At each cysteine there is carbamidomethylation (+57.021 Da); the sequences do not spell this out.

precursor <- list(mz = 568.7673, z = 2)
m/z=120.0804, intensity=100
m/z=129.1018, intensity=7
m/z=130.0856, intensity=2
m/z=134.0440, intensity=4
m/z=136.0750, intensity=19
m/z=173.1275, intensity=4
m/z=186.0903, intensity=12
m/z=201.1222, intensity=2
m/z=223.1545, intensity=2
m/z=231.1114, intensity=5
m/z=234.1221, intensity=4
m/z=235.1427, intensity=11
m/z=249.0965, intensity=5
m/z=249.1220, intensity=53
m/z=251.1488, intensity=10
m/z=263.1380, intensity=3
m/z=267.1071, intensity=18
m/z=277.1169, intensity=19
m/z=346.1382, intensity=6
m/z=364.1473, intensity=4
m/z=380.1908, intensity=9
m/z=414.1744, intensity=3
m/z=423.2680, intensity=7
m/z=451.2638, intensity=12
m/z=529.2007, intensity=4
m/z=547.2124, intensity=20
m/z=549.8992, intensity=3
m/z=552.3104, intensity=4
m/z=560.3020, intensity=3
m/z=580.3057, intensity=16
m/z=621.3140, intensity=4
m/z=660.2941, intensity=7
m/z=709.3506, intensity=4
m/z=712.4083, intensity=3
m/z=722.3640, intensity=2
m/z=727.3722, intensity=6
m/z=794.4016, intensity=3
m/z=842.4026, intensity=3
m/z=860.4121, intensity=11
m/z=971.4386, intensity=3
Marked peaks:
y1 134.0440
y4 547.2124
y5 660.2941
y7 860.4121
b2 277.1169
b3 364.1473
b6 727.3722
y4-H2O 529.2007
y7-H2O 842.4026
y8-H2O 971.4386
b3-H2O 346.1382
a2 249.1220
int SI-CO 173.1275
int SI 201.1222
int IH-CO 223.1545
int HE-H2O 249.0965
int IH 251.1488
int HE 267.1071
int IHE 380.1908
int HEF 414.1744
int SIIH 451.2638
imm F 120.0804
Matches: {"FESIIHEFD": "firm"}
PTMs: none | Elemental formula: C53H73N11O17 | Mass error: +1.3 ppm | Intensity explained: 73% | Backbone bonds with an ion: 6 of 8 | Protein: Dolichyl-diphosphooligosaccharide--protein glycosyltransferase subunit STT3 (STT3, P39007) | Protein's organism: Saccharomyces cerevisiae | Specificity: one end was not made by the enzyme | Stretches of unproven order: F1-E2, E7-F8

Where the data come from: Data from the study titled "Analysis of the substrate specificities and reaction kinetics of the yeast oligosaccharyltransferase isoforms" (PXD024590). The sample under study is from Saccharomyces cerevisiae. Experimental condition: strain: BY4742 derivative; material: purified oligosaccharyltransferase complex; genotype: OST3 complex only (ost6 deletion, OST3 overexpression, OST4-1D4 tag); extract: tryptic peptides, EndoH deglycosylated. Digestion protease: trypsin. For these measurements the instrument was Q Exactive and fragmentation was done by HCD.